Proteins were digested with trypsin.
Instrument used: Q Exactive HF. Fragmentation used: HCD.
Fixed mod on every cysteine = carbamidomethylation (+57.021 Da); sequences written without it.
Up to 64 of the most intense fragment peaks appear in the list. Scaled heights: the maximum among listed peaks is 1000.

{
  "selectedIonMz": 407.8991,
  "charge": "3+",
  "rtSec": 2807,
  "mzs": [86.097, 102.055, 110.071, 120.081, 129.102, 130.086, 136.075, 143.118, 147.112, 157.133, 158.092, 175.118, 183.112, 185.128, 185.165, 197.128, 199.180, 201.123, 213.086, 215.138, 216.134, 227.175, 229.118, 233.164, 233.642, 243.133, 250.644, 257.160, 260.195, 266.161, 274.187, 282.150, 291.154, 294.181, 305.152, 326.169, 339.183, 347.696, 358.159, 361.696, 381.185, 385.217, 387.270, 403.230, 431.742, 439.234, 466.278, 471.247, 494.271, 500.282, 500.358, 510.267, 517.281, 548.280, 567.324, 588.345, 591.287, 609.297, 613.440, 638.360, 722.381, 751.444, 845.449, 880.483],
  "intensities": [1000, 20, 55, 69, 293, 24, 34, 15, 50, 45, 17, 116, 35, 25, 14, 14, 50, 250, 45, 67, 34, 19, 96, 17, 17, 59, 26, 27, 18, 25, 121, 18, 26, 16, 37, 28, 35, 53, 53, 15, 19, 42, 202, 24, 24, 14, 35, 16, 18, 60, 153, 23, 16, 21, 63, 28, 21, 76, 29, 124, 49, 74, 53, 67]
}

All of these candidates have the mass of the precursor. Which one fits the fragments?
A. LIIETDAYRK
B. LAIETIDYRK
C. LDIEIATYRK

Option C: LDIEIATYRK. In terms of matched b and y ions, the counts are 4 for A, 6 for B and 9 for C.

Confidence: 99%
Fragment ions:
147.112: y1
466.278: y3
233.642: y3++
567.324: y4
638.360: y5
751.444: y6
880.483: y7
229.118: b2
471.247: b4
129.102: y1-H2O
130.086: y1-NH3
431.742: y7-H2O++
201.123: a2
157.133: internal IA-CO
185.128: internal IA
215.138: internal IE-CO
243.133: internal IE
358.159: internal DIE
86.097: L/I immonium
102.055: E immonium
136.075: Y immonium